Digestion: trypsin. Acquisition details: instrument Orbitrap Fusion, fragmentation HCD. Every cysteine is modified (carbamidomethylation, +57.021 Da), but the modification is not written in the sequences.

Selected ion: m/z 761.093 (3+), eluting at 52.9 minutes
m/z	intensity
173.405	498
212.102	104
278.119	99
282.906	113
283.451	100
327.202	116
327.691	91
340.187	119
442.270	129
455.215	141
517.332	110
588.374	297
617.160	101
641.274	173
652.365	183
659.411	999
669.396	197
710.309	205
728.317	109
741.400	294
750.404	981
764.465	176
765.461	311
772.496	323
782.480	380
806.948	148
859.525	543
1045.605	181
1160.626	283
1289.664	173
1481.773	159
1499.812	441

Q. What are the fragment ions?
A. y5 at 517.33, y6 at 588.37, y7 at 659.41, y8 at 772.50, y9 at 859.53, y12 at 1160.63, y13 at 1289.66, y15 at 1499.81, y15^2 at 750.40, y16^2 at 806.95, b5 at 442.27, b7 at 669.40, b8 at 782.48, y15-H2O^2 at 741.40, b3-H2O at 212.10, b7-NH3 at 652.37, b8-H2O at 764.47, b8-NH3 at 765.46, internal LVN at 327.20, internal PLQ[Deamidated] at 340.19, internal PLQ[Deamidated]D at 455.22

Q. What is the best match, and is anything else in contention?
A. GTALVNLIPLQ[Deamidated]DGESIAAVLGTK
Certainty: 98%

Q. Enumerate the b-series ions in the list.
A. b5, b7 and b8.

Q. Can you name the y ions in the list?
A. y5, y6, y7, y8, y9, y12, y13, y15 and y16.

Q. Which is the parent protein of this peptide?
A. DNA topoisomerase (ATP-hydrolyzing) (gyrA, A0A0D8FTI6), residues 587 to 609.

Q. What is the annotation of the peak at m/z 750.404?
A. The peak at m/z 750.404 is assigned to y15^2, which represents the last 15 residues (PLQDGESIAAVLGTK), charge 2+.